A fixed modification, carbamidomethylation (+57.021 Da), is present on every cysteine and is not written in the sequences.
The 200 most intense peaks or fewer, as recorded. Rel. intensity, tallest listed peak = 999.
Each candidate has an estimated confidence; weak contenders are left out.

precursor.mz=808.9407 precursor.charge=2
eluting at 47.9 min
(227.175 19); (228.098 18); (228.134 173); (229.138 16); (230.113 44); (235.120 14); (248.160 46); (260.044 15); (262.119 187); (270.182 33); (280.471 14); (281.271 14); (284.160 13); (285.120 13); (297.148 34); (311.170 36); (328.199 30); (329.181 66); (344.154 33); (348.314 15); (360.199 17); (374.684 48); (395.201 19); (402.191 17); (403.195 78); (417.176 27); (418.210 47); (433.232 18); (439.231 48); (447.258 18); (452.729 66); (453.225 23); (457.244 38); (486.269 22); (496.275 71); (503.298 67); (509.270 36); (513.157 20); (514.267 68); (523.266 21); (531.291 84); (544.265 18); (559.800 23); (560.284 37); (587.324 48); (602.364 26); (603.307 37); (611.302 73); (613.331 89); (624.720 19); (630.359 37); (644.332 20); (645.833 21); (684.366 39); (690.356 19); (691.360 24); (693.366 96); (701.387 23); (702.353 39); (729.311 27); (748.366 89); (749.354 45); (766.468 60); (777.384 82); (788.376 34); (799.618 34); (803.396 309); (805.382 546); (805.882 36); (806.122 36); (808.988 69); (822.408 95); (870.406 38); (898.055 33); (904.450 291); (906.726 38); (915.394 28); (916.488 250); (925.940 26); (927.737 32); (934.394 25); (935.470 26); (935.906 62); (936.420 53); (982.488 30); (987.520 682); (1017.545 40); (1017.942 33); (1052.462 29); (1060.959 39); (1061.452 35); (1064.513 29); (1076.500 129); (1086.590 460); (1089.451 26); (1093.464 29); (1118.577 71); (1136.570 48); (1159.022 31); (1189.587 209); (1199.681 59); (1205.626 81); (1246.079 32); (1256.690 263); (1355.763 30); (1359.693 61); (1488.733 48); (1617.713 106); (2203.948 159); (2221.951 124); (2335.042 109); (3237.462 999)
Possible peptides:
1) FNVGLVAITDVQNAR, near certain
Molecular formula: C71H117N21O22 | Monoisotopic mass: 1615.8682 Da | Intensity explained: 33% | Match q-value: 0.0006
Peak assignments: 987.520 (y9); 1086.590 (y10); 803.396 (y7); 1256.690 (y12); 916.488 (y8); 262.119 (b2); 613.331 (b6-17); 531.291 (b5); 514.267 (b5-17); 503.298 (a5); 1199.681 (y11); 587.324 (y5); 418.210 (b4); 702.353 (y6); 684.366 (b7-17); 630.359 (b6); 270.182 (int VGL); 344.154 (b3-17); 1355.763 (y13); 602.364 (a6); 701.387 (b7); 360.199 (y3)

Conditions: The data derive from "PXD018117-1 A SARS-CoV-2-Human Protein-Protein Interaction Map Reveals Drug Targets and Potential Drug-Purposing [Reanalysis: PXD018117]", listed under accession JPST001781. The proteins underwent trypsin digestion. MS/MS acquired on Q Exactive Plus.